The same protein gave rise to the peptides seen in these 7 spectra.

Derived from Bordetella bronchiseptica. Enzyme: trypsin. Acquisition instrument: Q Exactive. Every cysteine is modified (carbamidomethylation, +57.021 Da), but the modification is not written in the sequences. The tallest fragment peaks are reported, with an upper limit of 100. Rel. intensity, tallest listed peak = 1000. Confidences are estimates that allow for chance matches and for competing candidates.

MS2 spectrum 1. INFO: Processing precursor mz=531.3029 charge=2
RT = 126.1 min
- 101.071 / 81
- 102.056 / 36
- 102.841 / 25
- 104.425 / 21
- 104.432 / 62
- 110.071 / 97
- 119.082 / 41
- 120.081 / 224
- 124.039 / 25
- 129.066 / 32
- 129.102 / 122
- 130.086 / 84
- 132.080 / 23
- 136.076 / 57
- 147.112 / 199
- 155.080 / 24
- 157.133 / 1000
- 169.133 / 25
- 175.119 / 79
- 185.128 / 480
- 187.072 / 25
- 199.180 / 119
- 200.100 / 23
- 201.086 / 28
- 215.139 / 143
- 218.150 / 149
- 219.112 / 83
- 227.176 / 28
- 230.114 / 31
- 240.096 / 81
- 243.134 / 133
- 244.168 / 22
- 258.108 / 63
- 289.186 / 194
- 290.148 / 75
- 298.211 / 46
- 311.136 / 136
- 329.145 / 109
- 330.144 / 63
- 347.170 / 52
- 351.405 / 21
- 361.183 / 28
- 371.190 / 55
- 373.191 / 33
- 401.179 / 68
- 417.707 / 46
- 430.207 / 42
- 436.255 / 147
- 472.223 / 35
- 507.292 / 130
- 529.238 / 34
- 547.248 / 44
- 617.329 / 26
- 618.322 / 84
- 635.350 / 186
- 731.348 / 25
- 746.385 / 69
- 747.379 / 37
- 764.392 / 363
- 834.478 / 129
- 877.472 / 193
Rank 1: ALIEQAFAAK
Reliability: very strong
Also possible: none
Interpreted peaks: {"101.071": "Imm-Q", "102.056": "Imm-E", "120.081": "Imm-F", "129.102": "y1-H2O+", "130.086": "y1-NH3+", "147.112": "y1+", "157.133": "a2+", "185.128": "b2+", "199.180": "int(LI-CO)", "215.139": "int(IE-CO)", "218.150": "y2+", "219.112": "int(AF)", "227.176": "int(LI)", "230.114": "int(EQ-CO)", "240.096": "int(EQ-H2O)", "243.134": "int(IE)", "258.108": "int(EQ)", "289.186": "y3+", "290.148": "int(AFA)", "298.211": "b3+", "311.136": "int(EQA-H2O)", "329.145": "int(EQA)", "347.170": "int(QAF)", "361.183": "int(AFAA)", "371.190": "int(IEQ)", "436.255": "y4+", "507.292": "y5+", "618.322": "y6-NH3+", "635.350": "y6+", "746.385": "y7-H2O+", "764.392": "y7+", "877.472": "y8+"}

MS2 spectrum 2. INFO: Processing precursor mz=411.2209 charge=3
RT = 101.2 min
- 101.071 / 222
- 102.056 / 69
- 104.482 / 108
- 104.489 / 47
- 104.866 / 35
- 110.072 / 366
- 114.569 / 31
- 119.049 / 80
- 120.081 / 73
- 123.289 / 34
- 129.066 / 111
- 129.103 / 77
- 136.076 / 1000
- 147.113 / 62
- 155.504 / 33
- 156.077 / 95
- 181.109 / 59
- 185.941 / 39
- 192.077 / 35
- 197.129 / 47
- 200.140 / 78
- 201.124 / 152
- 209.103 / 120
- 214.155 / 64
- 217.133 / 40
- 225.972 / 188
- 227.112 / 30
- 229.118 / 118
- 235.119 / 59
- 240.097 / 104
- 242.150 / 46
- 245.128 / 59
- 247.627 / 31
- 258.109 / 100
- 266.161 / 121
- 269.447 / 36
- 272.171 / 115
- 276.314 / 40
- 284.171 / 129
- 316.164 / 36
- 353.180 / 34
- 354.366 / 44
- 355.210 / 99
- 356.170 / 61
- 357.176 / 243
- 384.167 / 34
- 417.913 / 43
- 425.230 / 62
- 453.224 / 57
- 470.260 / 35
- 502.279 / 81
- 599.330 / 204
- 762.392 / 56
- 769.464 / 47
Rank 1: VEQLYPFAHK
Reliability: very strong
Also possible: none
Interpreted peaks: {"101.071": "Imm-Q", "102.056": "Imm-E", "110.072": "Imm-H", "120.081": "Imm-F", "129.103": "y1-H2O+", "136.076": "Imm-Y", "147.113": "y1+", "181.109": "int(AH-CO)", "201.124": "a2+", "209.103": "int(AH)", "214.155": "int(QL-CO)", "217.133": "int(PF-CO)", "229.118": "b2+", "240.097": "int(EQ-H2O)", "242.150": "int(QL)", "245.128": "int(PF)", "258.109": "int(EQ)", "266.161": "y2-H2O+", "284.171": "y2+", "316.164": "int(PFA)", "355.210": "y3+", "356.170": "int(FAH)", "357.176": "b3+", "453.224": "int(PFAH)", "470.260": "b4+", "502.279": "y4+", "599.330": "y5+", "762.392": "y6+"}

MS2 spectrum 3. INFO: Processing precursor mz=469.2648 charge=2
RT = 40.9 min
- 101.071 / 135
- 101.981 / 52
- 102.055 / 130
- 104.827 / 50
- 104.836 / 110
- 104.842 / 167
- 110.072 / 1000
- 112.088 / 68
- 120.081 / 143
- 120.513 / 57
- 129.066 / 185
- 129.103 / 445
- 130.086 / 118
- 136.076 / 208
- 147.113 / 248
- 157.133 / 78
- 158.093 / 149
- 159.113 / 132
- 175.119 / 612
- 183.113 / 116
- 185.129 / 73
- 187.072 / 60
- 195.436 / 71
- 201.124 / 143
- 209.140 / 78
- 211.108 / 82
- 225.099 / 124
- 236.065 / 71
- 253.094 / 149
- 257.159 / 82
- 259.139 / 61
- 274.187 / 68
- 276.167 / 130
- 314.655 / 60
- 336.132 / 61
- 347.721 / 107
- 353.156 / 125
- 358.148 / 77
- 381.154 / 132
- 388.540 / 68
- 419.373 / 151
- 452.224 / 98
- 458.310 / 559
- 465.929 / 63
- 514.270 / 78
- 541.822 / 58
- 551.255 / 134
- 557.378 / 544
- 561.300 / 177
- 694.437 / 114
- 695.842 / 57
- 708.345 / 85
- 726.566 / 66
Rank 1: GADHVAIVR
Reliability: very strong
Also possible: none
Interpreted peaks: {"101.071": "a2+", "110.072": "Imm-H", "112.088": "Imm-R-NH3", "129.066": "b2+", "157.133": "int(AI-CO)", "158.093": "y1-NH3+", "175.119": "y1+", "185.129": "int(AI)", "187.072": "int(AD)", "225.099": "int(DH-CO)", "253.094": "int(DH)", "257.159": "y2-NH3+", "274.187": "y2+", "347.721": "y6++", "353.156": "a4+", "381.154": "b4+", "458.310": "y4+", "551.255": "b6+", "557.378": "y5+", "694.437": "y6+"}

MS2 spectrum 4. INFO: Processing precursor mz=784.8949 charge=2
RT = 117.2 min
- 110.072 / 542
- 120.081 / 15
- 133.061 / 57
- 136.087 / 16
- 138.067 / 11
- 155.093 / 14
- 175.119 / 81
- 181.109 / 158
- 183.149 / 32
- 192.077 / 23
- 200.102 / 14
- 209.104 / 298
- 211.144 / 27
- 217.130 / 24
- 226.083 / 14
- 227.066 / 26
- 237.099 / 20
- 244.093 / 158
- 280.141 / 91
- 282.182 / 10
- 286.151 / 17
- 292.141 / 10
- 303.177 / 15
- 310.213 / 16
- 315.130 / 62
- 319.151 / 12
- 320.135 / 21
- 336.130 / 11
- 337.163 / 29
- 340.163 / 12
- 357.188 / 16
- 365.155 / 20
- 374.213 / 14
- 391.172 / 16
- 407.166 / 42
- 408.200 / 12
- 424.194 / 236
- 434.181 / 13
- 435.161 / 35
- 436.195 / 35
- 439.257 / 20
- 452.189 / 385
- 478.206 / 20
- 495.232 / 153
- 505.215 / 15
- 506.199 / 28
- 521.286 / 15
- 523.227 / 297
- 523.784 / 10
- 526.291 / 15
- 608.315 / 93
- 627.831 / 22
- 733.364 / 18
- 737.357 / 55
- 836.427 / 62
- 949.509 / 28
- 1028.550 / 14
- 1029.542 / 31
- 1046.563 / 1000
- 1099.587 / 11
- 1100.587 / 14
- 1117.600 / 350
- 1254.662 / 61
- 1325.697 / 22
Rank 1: DQAHAPIVESFAQR
Reliability: very strong
Also possible: none
Interpreted peaks: {"110.072": "Imm-H", "120.081": "Imm-F", "175.119": "y1+", "181.109": "int(AH-CO)", "183.149": "int(PI-CO)", "200.102": "int(QA)", "209.104": "int(AH)", "211.144": "int(PI)", "226.083": "b2-H2O+", "227.066": "b2-NH3+", "244.093": "b2+", "280.141": "int(AHA)", "282.182": "int(API)", "286.151": "y2-NH3+", "303.177": "y2+", "310.213": "int(PIV)", "315.130": "b3+", "337.163": "int(QAH)", "357.188": "y3-NH3+", "374.213": "y3+", "408.200": "int(QAHA)", "424.194": "a4+", "434.181": "b4-H2O+", "435.161": "b4-NH3+", "439.257": "int(PIVE)", "452.189": "b4+", "495.232": "a5+", "505.215": "b5-H2O+", "506.199": "b5-NH3+", "521.286": "y4+", "523.227": "b5+", "523.784": "y9++", "526.291": "int(PIVES)", "608.315": "y5+", "627.831": "y11++", "733.364": "b7+", "737.357": "y6+", "836.427": "y7+", "949.509": "y8+", "1028.550": "y9-H2O+", "1029.542": "y9-NH3+", "1046.563": "y9+", "1099.587": "y10-H2O+", "1100.587": "y10-H2O+ isotope", "1117.600": "y10+", "1254.662": "y11+", "1325.697": "y12+"}

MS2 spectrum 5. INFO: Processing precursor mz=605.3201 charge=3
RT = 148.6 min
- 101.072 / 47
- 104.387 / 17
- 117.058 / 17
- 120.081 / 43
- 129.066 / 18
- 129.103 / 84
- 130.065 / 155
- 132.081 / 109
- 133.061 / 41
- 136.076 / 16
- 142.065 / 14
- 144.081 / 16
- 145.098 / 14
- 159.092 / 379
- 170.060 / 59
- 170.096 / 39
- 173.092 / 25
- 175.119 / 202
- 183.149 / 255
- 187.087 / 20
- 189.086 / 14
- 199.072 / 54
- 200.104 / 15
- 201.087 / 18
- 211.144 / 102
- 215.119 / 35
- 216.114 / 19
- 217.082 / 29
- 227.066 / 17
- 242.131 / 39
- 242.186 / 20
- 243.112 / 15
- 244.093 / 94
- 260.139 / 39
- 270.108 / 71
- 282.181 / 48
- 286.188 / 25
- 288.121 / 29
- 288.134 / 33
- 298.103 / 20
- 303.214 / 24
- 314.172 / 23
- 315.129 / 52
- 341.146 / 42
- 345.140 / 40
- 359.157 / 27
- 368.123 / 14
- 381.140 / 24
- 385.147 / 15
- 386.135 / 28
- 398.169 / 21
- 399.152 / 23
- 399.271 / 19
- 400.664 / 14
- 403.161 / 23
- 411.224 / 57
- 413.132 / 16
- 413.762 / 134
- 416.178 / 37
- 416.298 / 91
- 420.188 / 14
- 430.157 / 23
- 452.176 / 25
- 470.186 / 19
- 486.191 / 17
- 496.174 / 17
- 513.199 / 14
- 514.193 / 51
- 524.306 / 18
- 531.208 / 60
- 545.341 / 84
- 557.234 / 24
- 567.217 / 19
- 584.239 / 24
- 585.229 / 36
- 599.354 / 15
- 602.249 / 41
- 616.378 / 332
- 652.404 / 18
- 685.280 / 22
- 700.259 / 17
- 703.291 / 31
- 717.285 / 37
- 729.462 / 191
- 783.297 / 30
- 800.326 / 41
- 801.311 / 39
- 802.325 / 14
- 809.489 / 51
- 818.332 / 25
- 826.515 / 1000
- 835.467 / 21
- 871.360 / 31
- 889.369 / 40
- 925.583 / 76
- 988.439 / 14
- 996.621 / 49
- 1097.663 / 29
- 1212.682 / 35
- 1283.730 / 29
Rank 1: WTDQADTAVPLAELKR
Reliability: very strong
Also possible: none
Interpreted peaks: {"101.072": "Imm-Q", "145.098": "int(TA-CO)", "159.092": "Imm-W", "173.092": "int(TA)", "175.119": "y1+", "183.149": "int(PL-CO)", "189.086": "int(TD-CO)", "199.072": "int(TD-H2O)", "200.104": "int(QA)", "201.087": "int(AE)", "211.144": "int(PL)", "217.082": "int(TD)", "242.186": "int(LK)", "244.093": "int(DQ)", "260.139": "a2+", "270.108": "int(ADT-H2O)", "282.181": "int(PLA)", "286.188": "y2-NH3+", "288.121": "int(ADT)", "288.134": "b2+", "303.214": "y2+", "314.172": "int(LAE)", "315.129": "int(DQA)", "345.140": "int(TDQ)", "359.157": "int(ADTA)", "385.147": "b3-H2O+", "399.271": "y3-NH3+", "403.161": "b3+", "411.224": "int(PLAE)", "413.762": "y7++", "416.178": "int(TDQA)", "416.298": "y3+", "430.157": "int(DQAD)", "514.193": "b4-NH3+", "524.306": "int(PLAEL)", "545.341": "y4+", "585.229": "b5-NH3+", "599.354": "y5-NH3+", "616.378": "y5+", "652.404": "int(PLAELK)", "700.259": "b6-NH3+", "717.285": "b6+", "729.462": "y6+", "800.326": "b7-H2O+", "801.311": "b7-NH3+", "809.489": "y7-NH3+", "818.332": "b7+", "826.515": "y7+", "871.360": "b8-H2O+", "889.369": "b8+", "925.583": "y8+", "988.439": "b9+", "996.621": "y9+", "1097.663": "y10+", "1283.730": "y12+"}

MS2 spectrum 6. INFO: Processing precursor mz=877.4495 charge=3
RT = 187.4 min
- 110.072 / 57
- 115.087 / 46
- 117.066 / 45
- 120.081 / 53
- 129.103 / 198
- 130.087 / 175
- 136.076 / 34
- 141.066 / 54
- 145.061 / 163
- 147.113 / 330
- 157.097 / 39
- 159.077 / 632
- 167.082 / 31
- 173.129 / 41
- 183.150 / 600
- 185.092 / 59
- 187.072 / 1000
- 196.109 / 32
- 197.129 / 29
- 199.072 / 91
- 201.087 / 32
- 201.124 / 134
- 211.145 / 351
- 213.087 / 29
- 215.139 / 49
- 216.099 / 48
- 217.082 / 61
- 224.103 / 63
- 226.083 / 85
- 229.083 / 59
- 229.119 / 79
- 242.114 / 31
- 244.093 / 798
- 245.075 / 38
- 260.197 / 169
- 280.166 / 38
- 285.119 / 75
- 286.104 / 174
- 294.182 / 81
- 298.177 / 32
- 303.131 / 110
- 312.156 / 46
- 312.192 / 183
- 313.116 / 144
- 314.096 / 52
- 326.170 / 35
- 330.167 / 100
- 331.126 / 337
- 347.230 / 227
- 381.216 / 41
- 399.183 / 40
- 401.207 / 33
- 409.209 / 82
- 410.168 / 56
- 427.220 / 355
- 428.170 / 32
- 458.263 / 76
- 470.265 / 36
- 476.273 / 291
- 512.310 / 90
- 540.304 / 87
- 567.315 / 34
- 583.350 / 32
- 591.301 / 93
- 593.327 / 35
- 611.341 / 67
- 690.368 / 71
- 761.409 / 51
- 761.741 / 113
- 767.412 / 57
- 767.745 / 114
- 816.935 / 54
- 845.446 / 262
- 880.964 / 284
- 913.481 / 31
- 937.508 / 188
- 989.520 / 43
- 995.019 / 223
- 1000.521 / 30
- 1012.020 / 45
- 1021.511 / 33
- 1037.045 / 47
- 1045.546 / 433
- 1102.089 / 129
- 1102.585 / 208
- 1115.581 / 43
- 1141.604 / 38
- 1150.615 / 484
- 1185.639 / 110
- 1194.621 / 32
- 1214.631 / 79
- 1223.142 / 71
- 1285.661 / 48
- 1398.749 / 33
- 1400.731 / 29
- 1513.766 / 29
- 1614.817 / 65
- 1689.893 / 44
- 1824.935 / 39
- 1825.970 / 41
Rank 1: DAGSPLTDLAGGSFRPVIGEVDESIK
Reliability: very strong
Also possible: none
Interpreted peaks: {"117.066": "int(GS-CO)", "120.081": "Imm-F", "129.103": "y1-H2O+", "130.087": "y1-NH3+", "145.061": "int(GS)", "147.113": "y1+", "157.097": "int(SP-CO)", "159.077": "a2+", "167.082": "int(SP-H2O)", "173.129": "int(SI-CO)", "183.150": "int(PL-CO)", "185.092": "int(SP)", "187.072": "b2+", "197.129": "int(PV)", "199.072": "int(TD-H2O)", "201.124": "int(SI)", "211.145": "int(PL)", "215.139": "int(LT)", "216.099": "a3+", "217.082": "int(TD)", "224.103": "int(GSP-H2O)", "226.083": "b3-H2O+", "229.119": "int(DL)", "242.114": "int(GSP)", "244.093": "b3+", "260.197": "y2+", "280.166": "int(SPL-H2O)", "294.182": "int(PLT-H2O)", "298.177": "int(SPL)", "303.131": "a4+", "312.156": "int(LTD-H2O)", "312.192": "int(PLT)", "313.116": "b4-H2O+", "330.167": "int(LTD)", "331.126": "b4+", "347.230": "y3+", "401.207": "y7-H2O++", "410.168": "b5-H2O+", "427.220": "int(PLTD)", "458.263": "y4-H2O+", "476.273": "y4+", "540.304": "int(PLTDL)", "591.301": "y5+", "593.327": "y11++", "611.341": "int(PLTDLA)", "690.368": "y6+", "816.935": "y15++", "845.446": "y16++", "880.964": "y17++", "937.508": "y18++", "989.520": "y9+", "995.019": "y19++", "1012.020": "b21-NH3++", "1045.546": "y20++", "1102.089": "y21++", "1102.585": "y21++ isotope", "1141.604": "y22-H2O++", "1150.615": "y22++", "1185.639": "y11+", "1689.893": "y16+"}

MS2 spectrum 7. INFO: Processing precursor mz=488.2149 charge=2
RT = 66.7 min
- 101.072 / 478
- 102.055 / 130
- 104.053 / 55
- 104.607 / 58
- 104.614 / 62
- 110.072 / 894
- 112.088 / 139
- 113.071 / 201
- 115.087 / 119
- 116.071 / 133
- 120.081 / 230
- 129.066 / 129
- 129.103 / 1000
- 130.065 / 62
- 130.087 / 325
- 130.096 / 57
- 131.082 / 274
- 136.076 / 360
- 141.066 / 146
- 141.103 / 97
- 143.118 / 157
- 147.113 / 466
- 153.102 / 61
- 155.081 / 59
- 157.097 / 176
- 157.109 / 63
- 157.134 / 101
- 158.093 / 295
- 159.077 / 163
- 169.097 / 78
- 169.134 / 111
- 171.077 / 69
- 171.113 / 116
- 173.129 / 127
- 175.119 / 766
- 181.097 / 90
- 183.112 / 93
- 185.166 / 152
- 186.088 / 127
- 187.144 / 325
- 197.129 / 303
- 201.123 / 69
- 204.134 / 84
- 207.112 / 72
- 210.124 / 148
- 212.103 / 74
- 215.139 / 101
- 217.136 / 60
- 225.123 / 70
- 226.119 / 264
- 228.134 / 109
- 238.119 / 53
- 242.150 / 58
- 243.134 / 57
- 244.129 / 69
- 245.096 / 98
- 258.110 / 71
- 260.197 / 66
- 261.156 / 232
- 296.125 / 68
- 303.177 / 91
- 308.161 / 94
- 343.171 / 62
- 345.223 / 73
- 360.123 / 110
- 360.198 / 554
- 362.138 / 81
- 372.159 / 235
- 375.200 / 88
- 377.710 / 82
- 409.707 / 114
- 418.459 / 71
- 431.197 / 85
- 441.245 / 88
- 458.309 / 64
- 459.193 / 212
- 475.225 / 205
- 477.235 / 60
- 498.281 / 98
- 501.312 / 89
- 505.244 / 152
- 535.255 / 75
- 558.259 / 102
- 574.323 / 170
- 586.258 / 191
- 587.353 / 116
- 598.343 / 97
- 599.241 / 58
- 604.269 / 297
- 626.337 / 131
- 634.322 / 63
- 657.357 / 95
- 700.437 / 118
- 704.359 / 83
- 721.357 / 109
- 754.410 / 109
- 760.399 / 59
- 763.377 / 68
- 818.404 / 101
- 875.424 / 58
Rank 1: [Gln->pyro-Glu]-QLM[Oxidation]EDGQR
Reliability: very strong
Also possible: none
Interpreted peaks: {"101.072": "Imm-Q", "102.055": "Imm-E", "104.053": "Imm-M", "112.088": "Imm-R-NH3", "157.109": "y1-H2O+", "158.093": "y1-NH3+", "175.119": "y1+", "197.129": "a2+", "207.112": "b2-H2O+", "225.123": "b2+", "238.119": "y4++", "303.177": "y2+", "308.161": "b3-CH4SO+", "343.171": "y3-NH3+", "360.198": "y3+", "372.159": "b3+", "475.225": "y4+", "586.258": "y5-H2O+", "604.269": "y5+"}

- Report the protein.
  oxoglutarate dehydrogenase (succinyl-transferring) (sucA, A0ABR4RIU2).

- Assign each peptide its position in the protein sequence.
  DQAHAPIVESFAQR (60-73), QLMEDGQR (519-526), WTDQADTAVPLAELKR (551-566), DAGSPLTDLAGGSFRPVIGEVDESIK (800-825), GADHVAIVR (851-859), VEQLYPFAHK (860-869), ALIEQAFAAK (939-948).

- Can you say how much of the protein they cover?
  93 of 956 amino acid residues (10%).